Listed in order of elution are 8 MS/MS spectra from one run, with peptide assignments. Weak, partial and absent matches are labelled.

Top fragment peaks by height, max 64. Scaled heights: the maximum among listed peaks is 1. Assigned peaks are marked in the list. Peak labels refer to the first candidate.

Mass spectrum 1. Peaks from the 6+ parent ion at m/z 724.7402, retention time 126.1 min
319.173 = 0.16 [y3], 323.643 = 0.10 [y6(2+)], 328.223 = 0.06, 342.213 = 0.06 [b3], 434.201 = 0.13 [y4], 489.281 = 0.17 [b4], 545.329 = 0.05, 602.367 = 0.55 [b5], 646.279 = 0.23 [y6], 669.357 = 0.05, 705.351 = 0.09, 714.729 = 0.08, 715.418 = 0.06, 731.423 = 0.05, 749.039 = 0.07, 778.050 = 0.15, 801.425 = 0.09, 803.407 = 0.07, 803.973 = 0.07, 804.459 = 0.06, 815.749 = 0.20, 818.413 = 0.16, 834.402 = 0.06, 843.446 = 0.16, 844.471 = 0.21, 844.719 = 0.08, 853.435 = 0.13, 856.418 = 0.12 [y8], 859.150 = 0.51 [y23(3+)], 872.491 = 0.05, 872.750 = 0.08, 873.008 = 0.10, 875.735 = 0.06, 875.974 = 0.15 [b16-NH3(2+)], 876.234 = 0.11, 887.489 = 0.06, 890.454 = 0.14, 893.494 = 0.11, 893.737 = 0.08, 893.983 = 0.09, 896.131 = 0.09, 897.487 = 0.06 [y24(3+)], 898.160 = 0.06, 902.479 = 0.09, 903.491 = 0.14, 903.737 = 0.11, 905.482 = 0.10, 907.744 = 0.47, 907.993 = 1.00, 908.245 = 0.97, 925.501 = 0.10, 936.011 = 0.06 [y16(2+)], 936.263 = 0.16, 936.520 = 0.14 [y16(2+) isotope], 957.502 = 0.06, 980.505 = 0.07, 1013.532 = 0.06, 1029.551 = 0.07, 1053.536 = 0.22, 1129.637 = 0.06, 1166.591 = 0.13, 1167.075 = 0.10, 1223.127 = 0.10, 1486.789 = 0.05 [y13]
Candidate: KNVFIIGATNRPDIIDPAILRPGRLDQLIYIPLPDDGSR at M+1 (fair)
Neutral mass: 4342.398 Da (M+1 peak)

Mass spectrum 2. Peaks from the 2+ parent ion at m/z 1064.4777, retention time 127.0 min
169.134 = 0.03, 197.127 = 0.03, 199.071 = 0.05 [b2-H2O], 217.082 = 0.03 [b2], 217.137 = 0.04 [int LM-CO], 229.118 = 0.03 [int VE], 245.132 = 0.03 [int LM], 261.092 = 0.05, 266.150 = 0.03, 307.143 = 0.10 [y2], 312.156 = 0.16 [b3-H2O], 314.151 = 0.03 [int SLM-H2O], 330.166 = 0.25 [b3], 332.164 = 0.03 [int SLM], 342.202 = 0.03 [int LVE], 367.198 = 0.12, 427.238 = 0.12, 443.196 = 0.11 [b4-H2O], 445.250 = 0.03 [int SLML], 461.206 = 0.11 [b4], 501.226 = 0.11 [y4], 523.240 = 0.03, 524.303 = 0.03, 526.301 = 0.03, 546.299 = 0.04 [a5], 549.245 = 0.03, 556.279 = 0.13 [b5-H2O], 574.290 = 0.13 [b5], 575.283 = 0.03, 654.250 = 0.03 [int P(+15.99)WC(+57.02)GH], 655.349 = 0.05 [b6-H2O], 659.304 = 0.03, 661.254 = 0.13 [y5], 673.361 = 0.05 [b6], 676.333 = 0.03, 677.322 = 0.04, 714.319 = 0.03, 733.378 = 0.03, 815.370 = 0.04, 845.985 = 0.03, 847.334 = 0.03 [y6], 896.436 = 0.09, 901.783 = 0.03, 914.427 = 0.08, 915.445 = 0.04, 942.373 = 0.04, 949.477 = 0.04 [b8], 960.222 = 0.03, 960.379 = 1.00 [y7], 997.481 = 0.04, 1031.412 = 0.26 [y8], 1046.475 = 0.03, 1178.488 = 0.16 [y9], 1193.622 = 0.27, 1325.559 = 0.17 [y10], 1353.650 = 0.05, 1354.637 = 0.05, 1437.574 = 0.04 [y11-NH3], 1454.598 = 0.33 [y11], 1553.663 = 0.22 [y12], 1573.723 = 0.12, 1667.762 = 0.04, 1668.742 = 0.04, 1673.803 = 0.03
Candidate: ESLMLVEFFAP(+15.99)WC(+57.02)GHC(+57.02)K at M+1 (fair)
Neutral mass: 2126.941 Da (M+1 peak)

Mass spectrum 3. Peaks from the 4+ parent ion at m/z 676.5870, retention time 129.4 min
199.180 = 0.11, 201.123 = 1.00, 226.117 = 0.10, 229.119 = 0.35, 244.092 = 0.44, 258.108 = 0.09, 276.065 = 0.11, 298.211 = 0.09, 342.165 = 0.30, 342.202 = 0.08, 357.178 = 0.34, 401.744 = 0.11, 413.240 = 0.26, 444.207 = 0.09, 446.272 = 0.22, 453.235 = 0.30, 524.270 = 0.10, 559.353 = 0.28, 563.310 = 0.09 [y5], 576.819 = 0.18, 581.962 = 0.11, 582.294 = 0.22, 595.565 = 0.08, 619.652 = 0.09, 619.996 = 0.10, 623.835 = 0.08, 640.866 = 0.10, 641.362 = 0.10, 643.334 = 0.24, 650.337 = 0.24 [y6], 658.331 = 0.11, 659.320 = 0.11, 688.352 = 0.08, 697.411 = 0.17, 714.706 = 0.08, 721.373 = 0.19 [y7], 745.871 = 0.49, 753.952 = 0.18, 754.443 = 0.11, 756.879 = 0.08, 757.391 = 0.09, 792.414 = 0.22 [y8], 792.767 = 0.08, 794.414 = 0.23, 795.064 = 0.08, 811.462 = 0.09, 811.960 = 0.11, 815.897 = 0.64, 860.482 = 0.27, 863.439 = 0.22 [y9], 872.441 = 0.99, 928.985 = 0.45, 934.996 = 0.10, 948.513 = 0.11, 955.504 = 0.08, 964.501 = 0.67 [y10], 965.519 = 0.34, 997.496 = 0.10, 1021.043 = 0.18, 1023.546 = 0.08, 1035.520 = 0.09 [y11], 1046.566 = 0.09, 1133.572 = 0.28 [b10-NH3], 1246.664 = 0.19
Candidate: EKLAYVALDFEQEMATAAASSSLEK at M+1 (good)
Backbone bonds with an ion: 7 of 24; Neutral mass: 2702.319 Da (M+1 peak)

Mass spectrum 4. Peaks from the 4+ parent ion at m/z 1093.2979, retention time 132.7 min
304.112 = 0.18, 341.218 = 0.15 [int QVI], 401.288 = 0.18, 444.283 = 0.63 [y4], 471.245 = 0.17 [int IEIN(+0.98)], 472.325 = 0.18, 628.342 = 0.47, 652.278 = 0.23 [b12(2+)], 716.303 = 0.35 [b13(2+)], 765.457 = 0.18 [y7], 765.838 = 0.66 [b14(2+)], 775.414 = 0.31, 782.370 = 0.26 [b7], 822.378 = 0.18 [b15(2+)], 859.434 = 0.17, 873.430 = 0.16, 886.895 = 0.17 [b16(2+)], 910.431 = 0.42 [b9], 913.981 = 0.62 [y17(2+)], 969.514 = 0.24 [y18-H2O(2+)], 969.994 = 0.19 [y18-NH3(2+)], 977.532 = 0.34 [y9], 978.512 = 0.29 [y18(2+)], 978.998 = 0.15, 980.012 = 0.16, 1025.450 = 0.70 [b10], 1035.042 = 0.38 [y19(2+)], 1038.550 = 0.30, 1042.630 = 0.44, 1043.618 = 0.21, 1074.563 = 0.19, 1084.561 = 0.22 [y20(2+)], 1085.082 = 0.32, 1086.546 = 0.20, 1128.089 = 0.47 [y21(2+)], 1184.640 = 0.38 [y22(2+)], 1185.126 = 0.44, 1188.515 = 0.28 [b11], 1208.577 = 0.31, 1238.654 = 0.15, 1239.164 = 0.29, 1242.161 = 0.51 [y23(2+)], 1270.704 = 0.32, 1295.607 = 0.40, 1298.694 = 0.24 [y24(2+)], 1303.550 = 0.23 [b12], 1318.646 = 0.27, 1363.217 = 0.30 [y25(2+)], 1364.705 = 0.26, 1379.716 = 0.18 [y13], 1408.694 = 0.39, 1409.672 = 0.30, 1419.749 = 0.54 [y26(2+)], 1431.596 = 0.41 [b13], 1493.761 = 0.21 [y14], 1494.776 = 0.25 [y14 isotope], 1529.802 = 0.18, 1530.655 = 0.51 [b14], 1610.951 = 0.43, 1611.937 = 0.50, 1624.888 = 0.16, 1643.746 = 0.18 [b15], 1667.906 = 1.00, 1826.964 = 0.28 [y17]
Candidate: HLLSSDEGADYDQVIEIN(+0.98)LSVLEPHVNGPFTPDLAHPISK at M+2 (good)
Backbone bonds with an ion: 21 of 39; Neutral mass: 4369.162 Da (M+2 peak)

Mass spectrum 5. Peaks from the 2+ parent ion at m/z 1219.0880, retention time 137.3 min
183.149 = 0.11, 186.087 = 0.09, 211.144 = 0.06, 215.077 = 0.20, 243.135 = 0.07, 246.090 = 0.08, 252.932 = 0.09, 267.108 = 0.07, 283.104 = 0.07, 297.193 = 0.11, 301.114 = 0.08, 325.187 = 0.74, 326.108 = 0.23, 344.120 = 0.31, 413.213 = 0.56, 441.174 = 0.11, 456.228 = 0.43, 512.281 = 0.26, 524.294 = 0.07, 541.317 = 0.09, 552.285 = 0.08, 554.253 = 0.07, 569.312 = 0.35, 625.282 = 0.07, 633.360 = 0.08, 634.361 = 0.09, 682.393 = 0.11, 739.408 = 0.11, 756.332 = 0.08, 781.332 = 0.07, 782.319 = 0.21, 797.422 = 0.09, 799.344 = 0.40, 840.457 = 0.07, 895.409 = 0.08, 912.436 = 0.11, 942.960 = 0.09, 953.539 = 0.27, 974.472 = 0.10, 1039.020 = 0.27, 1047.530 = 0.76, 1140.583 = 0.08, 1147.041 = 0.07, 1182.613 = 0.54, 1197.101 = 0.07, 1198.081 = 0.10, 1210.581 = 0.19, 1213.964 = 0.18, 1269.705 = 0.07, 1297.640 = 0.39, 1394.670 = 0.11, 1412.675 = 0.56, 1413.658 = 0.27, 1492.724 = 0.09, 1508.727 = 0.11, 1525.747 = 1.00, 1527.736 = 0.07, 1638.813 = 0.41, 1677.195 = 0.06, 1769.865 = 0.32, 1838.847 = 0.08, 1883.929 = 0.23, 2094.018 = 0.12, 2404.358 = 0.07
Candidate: not identified
Neutral mass: 2436.161 Da

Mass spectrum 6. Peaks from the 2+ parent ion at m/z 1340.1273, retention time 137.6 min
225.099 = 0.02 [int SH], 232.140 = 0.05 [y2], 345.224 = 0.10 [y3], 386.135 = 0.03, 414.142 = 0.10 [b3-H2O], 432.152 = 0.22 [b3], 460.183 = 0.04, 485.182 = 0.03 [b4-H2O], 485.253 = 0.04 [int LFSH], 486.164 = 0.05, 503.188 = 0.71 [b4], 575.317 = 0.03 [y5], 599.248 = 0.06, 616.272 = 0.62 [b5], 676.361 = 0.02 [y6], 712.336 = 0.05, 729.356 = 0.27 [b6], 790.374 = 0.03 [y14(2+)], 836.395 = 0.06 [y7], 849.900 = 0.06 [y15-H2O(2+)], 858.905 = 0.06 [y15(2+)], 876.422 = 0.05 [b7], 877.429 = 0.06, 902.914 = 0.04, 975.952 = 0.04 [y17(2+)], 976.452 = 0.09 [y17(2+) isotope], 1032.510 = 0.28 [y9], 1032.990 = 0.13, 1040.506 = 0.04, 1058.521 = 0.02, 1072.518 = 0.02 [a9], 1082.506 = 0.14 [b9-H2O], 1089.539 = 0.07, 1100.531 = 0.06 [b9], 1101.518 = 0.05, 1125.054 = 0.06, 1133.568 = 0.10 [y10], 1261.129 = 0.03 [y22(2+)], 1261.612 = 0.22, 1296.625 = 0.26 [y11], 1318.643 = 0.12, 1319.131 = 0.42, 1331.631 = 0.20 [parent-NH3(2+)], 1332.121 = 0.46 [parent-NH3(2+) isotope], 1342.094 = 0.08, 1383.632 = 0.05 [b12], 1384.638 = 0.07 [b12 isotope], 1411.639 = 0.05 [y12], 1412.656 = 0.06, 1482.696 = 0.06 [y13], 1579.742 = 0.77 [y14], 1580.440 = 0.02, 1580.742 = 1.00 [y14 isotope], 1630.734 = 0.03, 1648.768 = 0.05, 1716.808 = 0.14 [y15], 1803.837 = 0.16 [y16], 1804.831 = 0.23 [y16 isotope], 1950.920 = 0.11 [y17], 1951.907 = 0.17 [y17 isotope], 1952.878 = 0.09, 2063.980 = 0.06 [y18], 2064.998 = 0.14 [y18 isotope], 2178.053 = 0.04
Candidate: (+43.01)-DSWAILFSHPADYTPVC(+57.02)TTELGR (fair)
Neutral mass: 2678.240 Da

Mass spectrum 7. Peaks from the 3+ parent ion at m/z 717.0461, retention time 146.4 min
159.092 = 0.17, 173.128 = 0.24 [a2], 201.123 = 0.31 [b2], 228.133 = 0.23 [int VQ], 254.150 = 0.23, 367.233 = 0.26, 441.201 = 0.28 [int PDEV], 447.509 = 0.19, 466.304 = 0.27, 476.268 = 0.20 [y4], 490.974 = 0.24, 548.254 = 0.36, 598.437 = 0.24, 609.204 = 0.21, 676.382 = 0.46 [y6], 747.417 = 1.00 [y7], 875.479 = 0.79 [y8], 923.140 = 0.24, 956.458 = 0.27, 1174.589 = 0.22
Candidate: ISPDEVVAYGAAVQASILMGR at M+2 (good)
Backbone bonds with an ion: 5 of 20; Neutral mass: 2148.116 Da (M+2 peak)

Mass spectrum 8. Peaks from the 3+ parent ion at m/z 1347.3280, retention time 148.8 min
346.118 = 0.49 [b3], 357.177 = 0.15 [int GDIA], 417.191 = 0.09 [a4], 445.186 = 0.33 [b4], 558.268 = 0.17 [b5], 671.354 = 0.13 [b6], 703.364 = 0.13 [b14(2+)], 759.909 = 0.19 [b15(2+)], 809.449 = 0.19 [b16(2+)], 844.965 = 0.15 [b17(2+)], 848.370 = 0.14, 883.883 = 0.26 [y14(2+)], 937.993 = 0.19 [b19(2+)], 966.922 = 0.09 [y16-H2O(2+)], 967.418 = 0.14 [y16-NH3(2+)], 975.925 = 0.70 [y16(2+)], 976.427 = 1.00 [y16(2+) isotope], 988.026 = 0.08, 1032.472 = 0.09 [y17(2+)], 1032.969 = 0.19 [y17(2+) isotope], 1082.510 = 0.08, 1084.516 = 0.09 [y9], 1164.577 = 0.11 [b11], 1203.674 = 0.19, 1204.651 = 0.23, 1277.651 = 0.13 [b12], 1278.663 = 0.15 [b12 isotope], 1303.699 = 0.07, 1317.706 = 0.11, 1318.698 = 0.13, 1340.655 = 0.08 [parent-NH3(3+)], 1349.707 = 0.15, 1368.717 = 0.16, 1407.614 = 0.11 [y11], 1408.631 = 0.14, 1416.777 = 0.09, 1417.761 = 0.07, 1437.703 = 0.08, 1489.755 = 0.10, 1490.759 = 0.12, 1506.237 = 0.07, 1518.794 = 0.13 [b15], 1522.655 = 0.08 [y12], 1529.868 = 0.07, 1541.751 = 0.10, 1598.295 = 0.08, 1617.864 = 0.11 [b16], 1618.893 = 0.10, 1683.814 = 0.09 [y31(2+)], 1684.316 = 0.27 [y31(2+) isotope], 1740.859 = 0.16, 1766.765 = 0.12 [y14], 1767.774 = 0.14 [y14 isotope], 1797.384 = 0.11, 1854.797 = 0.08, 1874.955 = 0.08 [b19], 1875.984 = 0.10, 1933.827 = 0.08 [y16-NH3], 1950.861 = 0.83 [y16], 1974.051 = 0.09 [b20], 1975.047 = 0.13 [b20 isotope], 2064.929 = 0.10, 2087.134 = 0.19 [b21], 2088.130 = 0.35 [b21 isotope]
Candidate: C(+57.02)NAVLLGDIAHIAGLVAADVIPSPFDYC(+57.02)HVC(+57.02)TTTTHK at M+3 (good)
Backbone bonds with an ion: 17 of 36; Neutral mass: 4038.962 Da (M+3 peak)

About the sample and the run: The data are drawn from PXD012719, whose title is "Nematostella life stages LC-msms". Derived from Nematostella vectensis. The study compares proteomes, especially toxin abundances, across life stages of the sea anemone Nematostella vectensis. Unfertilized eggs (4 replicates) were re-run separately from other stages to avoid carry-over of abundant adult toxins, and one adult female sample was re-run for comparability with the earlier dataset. Peptides were generated by digestion with trypsin. Instrument: Q Exactive; fragmentation: HCD.